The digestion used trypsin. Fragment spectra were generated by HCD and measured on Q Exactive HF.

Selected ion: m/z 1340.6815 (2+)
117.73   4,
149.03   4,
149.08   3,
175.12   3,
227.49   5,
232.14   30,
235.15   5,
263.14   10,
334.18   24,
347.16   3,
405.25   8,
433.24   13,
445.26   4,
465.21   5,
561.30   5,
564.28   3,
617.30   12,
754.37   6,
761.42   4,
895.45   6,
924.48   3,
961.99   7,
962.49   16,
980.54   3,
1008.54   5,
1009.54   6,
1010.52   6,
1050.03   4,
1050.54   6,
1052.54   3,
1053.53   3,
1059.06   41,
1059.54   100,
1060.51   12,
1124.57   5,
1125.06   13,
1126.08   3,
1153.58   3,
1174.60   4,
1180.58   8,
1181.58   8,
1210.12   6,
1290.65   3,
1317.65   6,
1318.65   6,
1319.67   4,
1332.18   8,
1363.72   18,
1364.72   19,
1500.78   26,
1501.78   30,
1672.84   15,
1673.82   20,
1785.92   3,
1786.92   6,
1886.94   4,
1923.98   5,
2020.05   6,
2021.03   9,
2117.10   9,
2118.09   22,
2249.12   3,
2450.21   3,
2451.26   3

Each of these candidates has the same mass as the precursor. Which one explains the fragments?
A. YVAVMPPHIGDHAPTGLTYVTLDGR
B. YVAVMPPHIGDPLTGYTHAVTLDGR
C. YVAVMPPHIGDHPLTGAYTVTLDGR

Choice C, YVAVMPPHIGDHPLTGAYTVTLDGR.

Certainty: 0.99
Matched peaks:
y20^2	1059.06
y2	232.14
y14 iso1	1501.78
y14	1500.78
b3	334.18
y20 iso1	2118.09
y13 iso1	1364.72
y13	1363.72
y18^2 iso1	962.49
y16	1672.84
b4	433.24
internal-PPHIGD	617.30
b2	263.14
y20	2117.10
precursor-17^2	1332.18
a4	405.25
b11 iso1	1181.58
b11	1180.58
y18^2	961.99
y20-17^2	1050.54
b12 iso1	1318.65
b12	1317.65
b8	895.45
y19^2	1010.52
y19	2020.05
y17 iso1	1786.92
b9 iso1	1009.54
y5	561.30
y21^2	1124.57
b9	1008.54
a2	235.15
y20-18^2	1050.03
internal-PPHI	445.26
y7	761.42
y10 iso1	1053.53
b5	564.28
y17	1785.92
y8	924.48
y11	1153.58
y1	175.12
y3	347.16
a9	980.54
y10	1052.54